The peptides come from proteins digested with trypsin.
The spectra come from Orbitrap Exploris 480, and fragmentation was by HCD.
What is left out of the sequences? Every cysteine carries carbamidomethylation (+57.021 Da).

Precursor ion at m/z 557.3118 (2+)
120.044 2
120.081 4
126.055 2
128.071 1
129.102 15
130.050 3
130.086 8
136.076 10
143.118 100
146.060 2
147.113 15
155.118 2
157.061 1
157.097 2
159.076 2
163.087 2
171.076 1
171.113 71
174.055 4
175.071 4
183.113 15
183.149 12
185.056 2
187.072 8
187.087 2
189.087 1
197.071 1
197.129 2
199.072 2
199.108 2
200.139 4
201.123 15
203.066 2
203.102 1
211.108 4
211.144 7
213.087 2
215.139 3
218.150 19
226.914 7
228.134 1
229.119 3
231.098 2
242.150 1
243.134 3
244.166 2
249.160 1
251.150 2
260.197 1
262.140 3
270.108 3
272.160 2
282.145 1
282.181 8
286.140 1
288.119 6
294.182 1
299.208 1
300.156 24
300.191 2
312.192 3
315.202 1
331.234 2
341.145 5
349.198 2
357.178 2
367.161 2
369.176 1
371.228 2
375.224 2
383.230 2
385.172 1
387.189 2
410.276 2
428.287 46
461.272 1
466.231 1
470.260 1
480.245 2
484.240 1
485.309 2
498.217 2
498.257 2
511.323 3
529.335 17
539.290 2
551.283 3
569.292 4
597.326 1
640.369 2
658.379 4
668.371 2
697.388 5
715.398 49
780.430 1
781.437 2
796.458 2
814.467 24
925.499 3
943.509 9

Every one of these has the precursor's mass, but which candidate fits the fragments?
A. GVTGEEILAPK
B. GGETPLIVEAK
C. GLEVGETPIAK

GLEVGETPIAK, labeled C.

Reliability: 99%
Fragment ions: 129.102 y1-H2O, 130.086 y1-NH3, 143.118 a2, 147.113 y1, 157.097 internal-VG, 159.076 internal-GE-CO, 171.113 b2, 183.149 internal-PI-CO, 187.072 internal-GE, 199.108 internal-TP, 200.139 y2-H2O, 201.123 y2-NH3, 203.102 internal-ET-CO, 211.108 internal-EV-H2O, 211.144 internal-PI, 213.087 internal-ET-H2O, 215.139 internal-LE-CO, 218.150 y2, 229.119 internal-EV, 231.098 internal-ET, 243.134 internal-LE, 270.108 internal-GET-H2O, 272.160 a3, 282.145 b3-H2O, 282.181 internal-PIA, 286.140 internal-EVG, 288.119 internal-GET, 294.182 internal-TPI-H2O, 300.156 b3, 312.192 internal-TPI, 331.234 y3, 349.198 y7-H2O 2+, 383.230 internal-TPIA, 385.172 internal-GETP, 387.189 internal-VGET, 410.276 y4-H2O, 428.287 y4, 511.323 y5-H2O, 529.335 y5, 640.369 y6-H2O, 658.379 y6, 697.388 y7-H2O, 715.398 y7, 796.458 y8-H2O, 814.467 y8, 925.499 y9-H2O, 943.509 y9